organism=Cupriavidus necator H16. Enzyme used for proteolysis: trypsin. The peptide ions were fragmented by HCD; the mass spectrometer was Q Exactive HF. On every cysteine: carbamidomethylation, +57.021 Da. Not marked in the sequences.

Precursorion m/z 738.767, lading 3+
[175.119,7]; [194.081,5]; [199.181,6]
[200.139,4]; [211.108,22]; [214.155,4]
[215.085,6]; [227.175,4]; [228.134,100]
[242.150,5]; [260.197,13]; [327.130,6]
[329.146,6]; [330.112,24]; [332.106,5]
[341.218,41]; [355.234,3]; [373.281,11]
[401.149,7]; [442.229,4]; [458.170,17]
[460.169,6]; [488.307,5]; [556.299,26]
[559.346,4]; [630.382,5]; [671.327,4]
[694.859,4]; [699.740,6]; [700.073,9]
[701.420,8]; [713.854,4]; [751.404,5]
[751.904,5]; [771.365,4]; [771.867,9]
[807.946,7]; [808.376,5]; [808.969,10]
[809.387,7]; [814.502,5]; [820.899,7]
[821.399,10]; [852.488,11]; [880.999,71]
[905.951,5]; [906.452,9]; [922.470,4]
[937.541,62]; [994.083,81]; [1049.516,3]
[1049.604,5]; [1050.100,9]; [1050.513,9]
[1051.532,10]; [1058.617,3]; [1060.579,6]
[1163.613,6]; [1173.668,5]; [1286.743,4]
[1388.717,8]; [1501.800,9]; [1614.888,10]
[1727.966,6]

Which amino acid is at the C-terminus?
K, that is, lysine.

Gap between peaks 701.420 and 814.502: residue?
The gap is 113.082, which matches leucine or isoleucine (L/I), residue mass 113.084.

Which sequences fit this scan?
- VQLLGSGTIFREVIAAADLLK: 99%

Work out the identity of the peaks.
199.181 LL-CO internal | 200.139 a2 | 211.108 b2-NH3 | 214.155 QL-CO internal | 227.175 LL internal | 228.134 b2 | 242.150 QL internal | 260.197 y2 | 329.146 AAAD internal | 341.218 b3 | 355.234 QLL internal | 373.281 y3 | 488.307 y4 | 559.346 y5 | 630.382 y6 | 701.420 y7 | 808.969 y15++ | 814.502 y8 | 852.488 y16++ | 880.999 y17++ | 937.541 y18++ | 994.083 y19++ | 1049.604 y20-NH3++ | 1050.100 y20-NH3++ isotope

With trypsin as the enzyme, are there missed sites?
After R11; 1 in total.